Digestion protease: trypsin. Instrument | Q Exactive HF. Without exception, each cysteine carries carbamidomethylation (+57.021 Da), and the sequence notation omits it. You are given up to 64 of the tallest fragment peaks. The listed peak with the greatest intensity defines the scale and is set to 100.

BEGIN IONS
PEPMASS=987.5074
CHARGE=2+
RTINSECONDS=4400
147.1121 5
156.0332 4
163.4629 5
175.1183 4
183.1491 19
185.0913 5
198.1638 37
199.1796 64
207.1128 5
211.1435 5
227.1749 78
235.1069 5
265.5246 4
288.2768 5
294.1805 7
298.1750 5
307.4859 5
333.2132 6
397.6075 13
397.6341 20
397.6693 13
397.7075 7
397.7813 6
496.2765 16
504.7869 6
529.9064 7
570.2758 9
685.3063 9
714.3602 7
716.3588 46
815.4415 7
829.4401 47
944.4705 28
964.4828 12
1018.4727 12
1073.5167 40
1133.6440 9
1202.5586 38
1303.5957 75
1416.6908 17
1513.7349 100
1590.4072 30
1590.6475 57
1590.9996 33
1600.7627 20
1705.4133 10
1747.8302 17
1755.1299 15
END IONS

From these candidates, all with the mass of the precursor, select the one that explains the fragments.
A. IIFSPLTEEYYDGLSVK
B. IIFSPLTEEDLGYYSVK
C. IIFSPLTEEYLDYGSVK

Choose B, IIFSPLTEEDLGYYSVK. b and y ions with a match: 11 for A, 14 for B and 11 for C.

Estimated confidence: 0.99
Annotation:
| m/z | ion |
|---|---|
| 147.1121 | y1 |
| 183.1491 | int PL-CO |
| 185.0913 | int SP |
| 199.1796 | a2 |
| 207.1128 | int FS-CO |
| 211.1435 | int PL |
| 227.1749 | b2 |
| 235.1069 | int FS |
| 298.1750 | int SPL |
| 333.2132 | y3 |
| 496.2765 | y4 |
| 570.2758 | int PLTEE |
| 685.3063 | int PLTEED |
| 716.3588 | y6 |
| 829.4401 | y7 |
| 944.4705 | y8 |
| 1073.5167 | y9 |
| 1202.5586 | y10 |
| 1303.5957 | y11 |
| 1416.6908 | y12 |
| 1513.7349 | y13 |
| 1600.7627 | y14 |
| 1747.8302 | y15 |